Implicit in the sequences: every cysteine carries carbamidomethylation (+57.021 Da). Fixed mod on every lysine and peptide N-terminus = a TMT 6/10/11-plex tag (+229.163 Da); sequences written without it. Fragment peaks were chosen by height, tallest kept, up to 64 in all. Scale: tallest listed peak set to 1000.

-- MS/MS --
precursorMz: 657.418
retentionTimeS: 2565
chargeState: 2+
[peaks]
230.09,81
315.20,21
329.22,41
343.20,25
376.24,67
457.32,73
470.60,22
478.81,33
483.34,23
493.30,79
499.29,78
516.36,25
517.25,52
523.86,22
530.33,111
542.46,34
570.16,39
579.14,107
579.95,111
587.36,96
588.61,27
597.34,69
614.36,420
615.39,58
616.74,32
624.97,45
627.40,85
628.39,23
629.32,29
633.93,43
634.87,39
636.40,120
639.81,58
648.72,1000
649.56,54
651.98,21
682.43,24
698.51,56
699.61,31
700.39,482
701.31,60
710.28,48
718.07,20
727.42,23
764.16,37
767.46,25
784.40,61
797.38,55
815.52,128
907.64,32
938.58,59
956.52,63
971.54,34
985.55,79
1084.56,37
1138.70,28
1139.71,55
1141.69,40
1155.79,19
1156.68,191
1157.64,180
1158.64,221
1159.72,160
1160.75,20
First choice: LRDLGPGK
Confidence: 99%
Molecular formula: C53[13C]8H106N14[15N]2O15; Monoisotopic mass: 1312.8233 Da; Matched intensity: 52%; Bond coverage: 6 of 7; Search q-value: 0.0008; Source protein: Agrin (AGRN, O00468); Residues: 1191-1198; Protein's organism: Homo sapiens; Stretches of unproven order: P6-G7
Interpreted peaks:
| m/z | ion |
|---|---|
| 315.20 | a1 |
| 343.20 | b1 |
| 376.24 | y1 |
| 499.29 | b2 |
| 530.33 | y3 |
| 587.36 | y4 |
| 597.34 | b3-NH3 |
| 614.36 | b3 |
| 615.39 | b3 M+1 |
| 648.72 | parent-H2O++ |
| 682.43 | y5-H2O |
| 700.39 | y5 |
| 701.31 | y5 M+1 |
| 727.42 | b4 |
| 767.46 | b5-NH3 |
| 784.40 | b5 |
| 797.38 | y6-H2O |
| 815.52 | y6 |
| 938.58 | b7 |
| 971.54 | y7 |

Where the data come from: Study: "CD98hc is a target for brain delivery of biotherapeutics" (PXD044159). The sample derives from Homo sapiens. Digested with trypsin. The measurements used Orbitrap Fusion as the mass spectrometer and CID for fragmentation. The fragment scans are low resolution (about ±0.5 m/z).